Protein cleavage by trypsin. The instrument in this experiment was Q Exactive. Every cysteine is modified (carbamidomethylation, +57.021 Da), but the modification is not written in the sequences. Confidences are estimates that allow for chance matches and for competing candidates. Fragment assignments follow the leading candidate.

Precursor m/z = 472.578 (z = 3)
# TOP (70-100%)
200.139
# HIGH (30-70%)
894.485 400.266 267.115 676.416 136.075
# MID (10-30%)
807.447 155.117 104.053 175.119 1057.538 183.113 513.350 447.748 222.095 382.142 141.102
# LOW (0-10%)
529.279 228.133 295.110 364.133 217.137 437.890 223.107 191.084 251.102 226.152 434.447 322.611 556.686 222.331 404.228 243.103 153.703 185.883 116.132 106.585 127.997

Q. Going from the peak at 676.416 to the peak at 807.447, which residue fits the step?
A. The gap is 131.031, which matches methionine (M), residue mass 131.040.

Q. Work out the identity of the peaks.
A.
- M immonium, 104.05
- Y immonium, 136.08
- y1, 175.12
- a2, 200.14
- int. YS-CO, 223.11
- int. PK, 226.15
- b2, 228.13
- int. YS, 251.10
- int. MY-CO, 267.12
- int. MY, 295.11
- int. MYS-H2O, 364.13
- int. MYS, 382.14
- y3, 400.27
- y6++, 404.23
- y7++, 447.75
- y4, 513.35
- y8++, 529.28
- y5, 676.42
- y6, 807.45
- y7, 894.49
- y8, 1057.54

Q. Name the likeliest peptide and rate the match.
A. NIMYSMYLPKR
Probability correct: 0.99
Other contenders: none in contention

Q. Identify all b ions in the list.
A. b2.

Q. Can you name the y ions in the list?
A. y1, y3, y4, y5, y6, y7 and y8.

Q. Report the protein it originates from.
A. Mitochondrial RNA binding protein 1 (C4B63_28g112, A0A2V2VBZ1, Trypanosoma cruzi), residues 85 to 95; number of other genes with the same peptide: 3.

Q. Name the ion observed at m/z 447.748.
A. The annotation at m/z 447.748 is y7++, which stands for the last 7 residues (SMYLPKR), charge 2+.